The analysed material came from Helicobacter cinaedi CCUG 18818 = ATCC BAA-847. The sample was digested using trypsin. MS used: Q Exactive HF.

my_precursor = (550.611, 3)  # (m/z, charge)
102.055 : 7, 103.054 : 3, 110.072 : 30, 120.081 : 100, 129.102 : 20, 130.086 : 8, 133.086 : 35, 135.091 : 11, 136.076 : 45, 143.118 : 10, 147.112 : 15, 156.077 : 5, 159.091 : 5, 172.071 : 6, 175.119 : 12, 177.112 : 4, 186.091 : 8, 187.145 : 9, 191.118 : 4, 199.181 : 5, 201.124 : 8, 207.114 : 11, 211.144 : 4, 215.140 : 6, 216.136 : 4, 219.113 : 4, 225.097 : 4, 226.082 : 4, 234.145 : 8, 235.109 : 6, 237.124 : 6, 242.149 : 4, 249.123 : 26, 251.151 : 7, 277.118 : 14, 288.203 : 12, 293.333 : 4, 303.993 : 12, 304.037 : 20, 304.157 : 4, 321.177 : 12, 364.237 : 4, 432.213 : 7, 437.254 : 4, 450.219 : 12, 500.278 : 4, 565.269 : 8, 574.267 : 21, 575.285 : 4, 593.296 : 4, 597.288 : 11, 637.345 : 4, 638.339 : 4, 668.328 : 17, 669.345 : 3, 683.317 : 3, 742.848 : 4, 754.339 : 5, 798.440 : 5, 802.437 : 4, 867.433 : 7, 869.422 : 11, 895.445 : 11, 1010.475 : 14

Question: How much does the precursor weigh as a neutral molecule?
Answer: 1648.811 Da, i.e. (m/z − 1.00728) × 3.

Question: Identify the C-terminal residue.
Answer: K (lysine).

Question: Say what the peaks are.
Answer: 147.112 [y1+ +K], 234.145 [y2+ +S], 321.177 [y3+ +S], 450.219 [y4+ +E], 597.288 [y5+ +F], 668.328 [y6+ +A], 895.445 [y9+ +GGI], 1010.475 [y10+ +N(deam)], 574.267 [y11++ +H], 277.118 [b2+ +FE], 869.422 [b8+], 129.102 [y1-H2O+], 130.086 [y1-NH3+], 216.136 [y2-H2O+], 432.213 [y4-H2O+], 565.269 [y11-H2O++], 249.123 [a2+], 191.118 [int(AF-CO)], 219.113 [int(AF)], 242.149 [int(GIA)], 251.151 [int(LH)], 102.055 [immonium E], 110.072 [immonium H], 120.081 [immonium F]

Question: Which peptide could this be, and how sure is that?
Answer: FEILHN(deam)GGIAFESSK
Assignment confidence: 99%

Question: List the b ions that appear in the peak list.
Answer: b2 and b8.

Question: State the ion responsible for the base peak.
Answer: m/z 120.081, ion immonium F, the immonium ion of phenylalanine.

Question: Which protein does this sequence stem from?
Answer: Amidohydrolase family protein (HCBAA847_0977, A0AAI8MME7), residues 17 to 31.

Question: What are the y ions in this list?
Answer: y1, y2, y3, y4, y5, y6, y9, y10 and y11.